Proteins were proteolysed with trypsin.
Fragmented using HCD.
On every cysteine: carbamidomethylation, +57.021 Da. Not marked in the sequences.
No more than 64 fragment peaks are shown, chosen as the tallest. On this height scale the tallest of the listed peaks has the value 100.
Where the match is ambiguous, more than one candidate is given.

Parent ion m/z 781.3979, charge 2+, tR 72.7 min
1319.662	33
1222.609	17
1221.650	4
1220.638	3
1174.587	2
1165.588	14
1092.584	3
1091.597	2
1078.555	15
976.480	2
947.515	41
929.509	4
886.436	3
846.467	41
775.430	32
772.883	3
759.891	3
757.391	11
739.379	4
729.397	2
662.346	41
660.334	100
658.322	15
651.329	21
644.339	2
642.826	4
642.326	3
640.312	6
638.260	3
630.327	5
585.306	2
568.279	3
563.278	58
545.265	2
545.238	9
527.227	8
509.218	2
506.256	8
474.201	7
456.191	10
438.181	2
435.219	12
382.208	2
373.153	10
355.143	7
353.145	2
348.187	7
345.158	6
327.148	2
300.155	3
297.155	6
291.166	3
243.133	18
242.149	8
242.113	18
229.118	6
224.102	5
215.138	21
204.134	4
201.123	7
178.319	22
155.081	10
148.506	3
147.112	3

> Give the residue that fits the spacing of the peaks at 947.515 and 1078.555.
Gap of 131.040 observed, consistent with residue mass 131.040 for methionine (M).

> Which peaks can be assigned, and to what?
m/z 660.334: y15++
m/z 563.278: y7
m/z 947.515: y11
m/z 846.467: y10
m/z 662.346: y8
m/z 1319.662: y15
m/z 775.430: y9
m/z 651.329: y15-H2O++
m/z 215.138: a2
m/z 242.113: internal-PGS
m/z 243.133: b2
m/z 1222.609: y14
m/z 1078.555: y12
m/z 1165.588: y13
m/z 435.219: y5
m/z 155.081: internal-PG
m/z 373.153: internal-PGSM
m/z 545.238: internal-PGSMTA
m/z 506.256: y6
m/z 348.187: y4
m/z 474.201: internal-PGSMT
m/z 224.102: internal-PGS-H2O
m/z 929.509: y11-H2O
m/z 204.134: y2
m/z 291.166: y3
m/z 147.112: y1
m/z 772.883: parent-NH3++
m/z 545.265: y7-H2O
m/z 644.339: y8-H2O

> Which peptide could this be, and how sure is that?
IEPGSMTALVGASGSGK
Confidence in the match: secure
Not ruled out: -

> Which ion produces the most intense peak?
The peak at m/z 660.334 is y15++: the last 15 residues (PGSMTALVGASGSGK), charge 2+.

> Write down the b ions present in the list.
b2.

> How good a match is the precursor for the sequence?
The theoretical value, m/z 781.3982, yields a relative error of -0.3 ppm.